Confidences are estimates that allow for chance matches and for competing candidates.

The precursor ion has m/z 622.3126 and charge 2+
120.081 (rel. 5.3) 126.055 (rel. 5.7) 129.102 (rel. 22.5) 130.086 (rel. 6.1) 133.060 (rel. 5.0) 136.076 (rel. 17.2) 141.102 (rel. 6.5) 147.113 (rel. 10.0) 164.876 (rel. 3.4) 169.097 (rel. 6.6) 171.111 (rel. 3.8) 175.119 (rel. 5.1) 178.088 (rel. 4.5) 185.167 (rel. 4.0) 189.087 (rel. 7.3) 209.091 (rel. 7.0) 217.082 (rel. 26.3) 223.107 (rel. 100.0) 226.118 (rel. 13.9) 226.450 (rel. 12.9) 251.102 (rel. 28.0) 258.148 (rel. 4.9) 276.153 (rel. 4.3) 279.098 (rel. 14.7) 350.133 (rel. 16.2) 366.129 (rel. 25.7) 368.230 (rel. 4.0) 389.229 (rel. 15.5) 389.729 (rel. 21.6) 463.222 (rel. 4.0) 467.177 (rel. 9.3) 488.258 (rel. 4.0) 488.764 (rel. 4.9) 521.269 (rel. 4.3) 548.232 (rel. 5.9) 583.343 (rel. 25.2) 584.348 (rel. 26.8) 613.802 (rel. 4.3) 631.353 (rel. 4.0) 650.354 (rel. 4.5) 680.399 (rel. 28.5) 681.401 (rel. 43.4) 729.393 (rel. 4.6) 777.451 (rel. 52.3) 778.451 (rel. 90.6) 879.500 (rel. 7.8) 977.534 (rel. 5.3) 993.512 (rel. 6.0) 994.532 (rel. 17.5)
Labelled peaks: y1 +K 147.11, y2 +E 276.15, y5 +PPI 583.34, y6 +P 680.40, y7 +P 777.45, y7^2 389.23, y9 +DT 993.51, b2 +SY 251.10, b3 +D 366.13, b4 +T 467.18, y1-18 129.10, y1-17 130.09, y2-18 258.15, y9-18^2 488.26, a2 223.11, prec-17^2 613.80, DT-28 internal 189.09, DT internal 217.08, YD internal 279.10, immonium Y 136.08, y9-18^2 13C 488.76
ID: SYDTPPPPIEK (0.99)
Modified residues: none; Calculated mass: 1242.6132 Da; Mass error: -2.1 ppm; Matched intensity: 55%; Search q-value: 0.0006

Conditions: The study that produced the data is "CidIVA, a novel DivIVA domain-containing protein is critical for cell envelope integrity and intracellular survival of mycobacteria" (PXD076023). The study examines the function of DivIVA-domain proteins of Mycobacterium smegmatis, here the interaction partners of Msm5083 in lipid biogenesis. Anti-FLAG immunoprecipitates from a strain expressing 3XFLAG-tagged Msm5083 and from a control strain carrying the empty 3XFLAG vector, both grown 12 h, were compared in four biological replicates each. The sample: organism: Mycobacterium smegmatis; material: cell lysate immunoprecipitate; treatment: anti-FLAG pull-down; time: 12 h growth. For digestion, trypsin was used. Instrument used: orbitrap. Fragmentation used: HCD.